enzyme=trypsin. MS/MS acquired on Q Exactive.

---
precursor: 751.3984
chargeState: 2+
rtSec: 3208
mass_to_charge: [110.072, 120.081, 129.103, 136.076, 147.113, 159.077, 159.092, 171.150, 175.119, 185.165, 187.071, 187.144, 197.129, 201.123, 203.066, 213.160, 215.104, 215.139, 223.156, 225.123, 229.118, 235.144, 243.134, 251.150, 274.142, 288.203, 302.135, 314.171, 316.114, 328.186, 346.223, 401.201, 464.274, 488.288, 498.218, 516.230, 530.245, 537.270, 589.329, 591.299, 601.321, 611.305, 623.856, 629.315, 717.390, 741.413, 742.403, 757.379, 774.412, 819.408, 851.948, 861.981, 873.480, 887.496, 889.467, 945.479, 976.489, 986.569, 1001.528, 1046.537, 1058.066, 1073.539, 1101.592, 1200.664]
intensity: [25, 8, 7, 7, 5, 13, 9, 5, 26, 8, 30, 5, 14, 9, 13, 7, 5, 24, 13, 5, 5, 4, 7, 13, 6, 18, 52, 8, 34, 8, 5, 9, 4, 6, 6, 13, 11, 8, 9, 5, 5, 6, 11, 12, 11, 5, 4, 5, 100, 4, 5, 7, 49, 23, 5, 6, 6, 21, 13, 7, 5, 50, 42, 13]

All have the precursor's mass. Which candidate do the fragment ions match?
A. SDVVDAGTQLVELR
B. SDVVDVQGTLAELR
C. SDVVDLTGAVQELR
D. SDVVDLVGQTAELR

SDVVDLVGQTAELR, listed as D.

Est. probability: 99%
Fragment annotation: y1 (175.119), y2 (288.203), y4 (488.288), y5 (589.329), y6 (717.390), y7 (774.412), y8 (873.480), y9 (986.569), y10 (1101.592), y11 (1200.664), b2 (203.066), b3 (302.135), b4 (401.201), b5 (516.230), b6 (629.315), y7-NH3 (757.379), b5-H2O (498.218), b6-H2O (611.305), a3 (274.142), a6 (601.321), int LV-CO (185.165), int DL-CO (201.123), int LV (213.160), int DV (215.104), int EL-CO (215.139), int EL-H2O (225.123), int DL (229.118), int EL (243.134), int DVV (314.171), int VDL (328.186)